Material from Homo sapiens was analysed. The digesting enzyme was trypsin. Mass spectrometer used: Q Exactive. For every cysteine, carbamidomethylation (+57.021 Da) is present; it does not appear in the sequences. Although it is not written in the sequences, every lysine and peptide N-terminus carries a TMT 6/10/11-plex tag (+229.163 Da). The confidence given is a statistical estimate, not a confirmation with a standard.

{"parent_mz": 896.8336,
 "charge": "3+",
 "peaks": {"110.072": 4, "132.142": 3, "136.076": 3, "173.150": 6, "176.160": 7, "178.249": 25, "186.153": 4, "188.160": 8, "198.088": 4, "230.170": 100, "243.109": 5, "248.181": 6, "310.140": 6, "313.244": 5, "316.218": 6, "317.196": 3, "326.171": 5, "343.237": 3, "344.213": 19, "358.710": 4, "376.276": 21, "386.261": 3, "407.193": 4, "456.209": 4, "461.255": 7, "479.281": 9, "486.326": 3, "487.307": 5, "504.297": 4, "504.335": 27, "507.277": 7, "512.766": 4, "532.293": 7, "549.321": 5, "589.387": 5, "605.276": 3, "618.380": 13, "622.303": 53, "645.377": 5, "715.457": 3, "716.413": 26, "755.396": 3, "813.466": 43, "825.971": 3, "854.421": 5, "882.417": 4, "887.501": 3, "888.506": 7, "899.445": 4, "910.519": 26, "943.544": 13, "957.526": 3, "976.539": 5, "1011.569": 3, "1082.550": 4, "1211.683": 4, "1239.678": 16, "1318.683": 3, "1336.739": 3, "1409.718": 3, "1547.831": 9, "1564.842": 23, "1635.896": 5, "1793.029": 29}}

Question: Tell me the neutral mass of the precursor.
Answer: First m/z − 1.00728, then × 3: 2687.479 Da.

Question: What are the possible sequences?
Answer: NYDPYKPLDITPPPDQK (firm)

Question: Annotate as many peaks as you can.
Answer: y1 = 376.276, y2 = 504.335, y4 = 716.413, y4^2 = 358.710, y5 = 813.466, y6 = 910.519, y7 = 1011.569, b1 = 344.213, b2 = 507.277, b3 = 622.303, b5 = 882.417, b6 = 1239.678, b7 = 1336.739, b9 = 1564.842, y2-18 = 486.326, y2-17 = 487.307, b3-17 = 605.276, a1 = 316.218, a2 = 479.281, a5 = 854.421, a6 = 1211.683, int. PPD = 310.140, int. PLD = 326.171, int. PPPD = 407.193, int. PYK = 618.380, int. PYKPLD = 943.544, Imm-Y = 136.076, whole tag = 230.170

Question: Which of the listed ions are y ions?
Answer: y1, y2, y4, y5, y6 and y7.

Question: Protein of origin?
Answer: Protein mono-ADP-ribosyltransferase PARP4 (PARP4, Q9UKK3), residues 91 to 107.